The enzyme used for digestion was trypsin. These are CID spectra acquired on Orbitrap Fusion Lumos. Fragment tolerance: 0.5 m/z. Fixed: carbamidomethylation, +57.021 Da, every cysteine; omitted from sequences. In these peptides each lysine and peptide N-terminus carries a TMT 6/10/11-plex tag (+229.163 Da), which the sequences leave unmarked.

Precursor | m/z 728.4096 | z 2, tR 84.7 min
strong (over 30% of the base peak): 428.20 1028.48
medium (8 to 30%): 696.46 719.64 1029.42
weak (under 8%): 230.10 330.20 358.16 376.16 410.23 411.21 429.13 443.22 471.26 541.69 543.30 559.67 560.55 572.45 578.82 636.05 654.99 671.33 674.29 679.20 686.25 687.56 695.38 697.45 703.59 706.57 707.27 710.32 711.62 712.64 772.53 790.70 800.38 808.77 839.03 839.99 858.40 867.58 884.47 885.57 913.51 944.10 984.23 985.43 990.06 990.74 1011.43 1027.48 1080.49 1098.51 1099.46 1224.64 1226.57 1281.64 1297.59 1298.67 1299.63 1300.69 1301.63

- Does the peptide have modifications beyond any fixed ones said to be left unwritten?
  No, there is none to report.

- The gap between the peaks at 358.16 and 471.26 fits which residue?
  Gap 113.10: leucine or isoleucine (L/I), residue mass 113.08.

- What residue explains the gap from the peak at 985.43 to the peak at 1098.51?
  The gap amounts to 113.08; the matching residue is leucine or isoleucine (L/I) at residue mass 113.08.

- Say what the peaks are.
  y4 = 428.20, y9 = 985.43, y10 = 1098.51, b1 = 358.16, b2 = 471.26, b4 = 686.25, b5 = 800.38, b6 = 913.51, b7 = 1028.48, b9 = 1224.64, b10 = 1281.64, y4-H2O = 410.23, b7-NH3 = 1011.43, a2 = 443.22, parent-H2O++ = 719.64, y4 isotope = 429.13, b7 isotope = 1029.42, y10 isotope = 1099.46

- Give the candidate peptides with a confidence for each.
  QITNNIDPVGR
Confidence: 0.99

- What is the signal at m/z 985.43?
  At m/z 985.43 the ion is y9, which denotes the last 9 residues (TNNIDPVGR), charge 1+.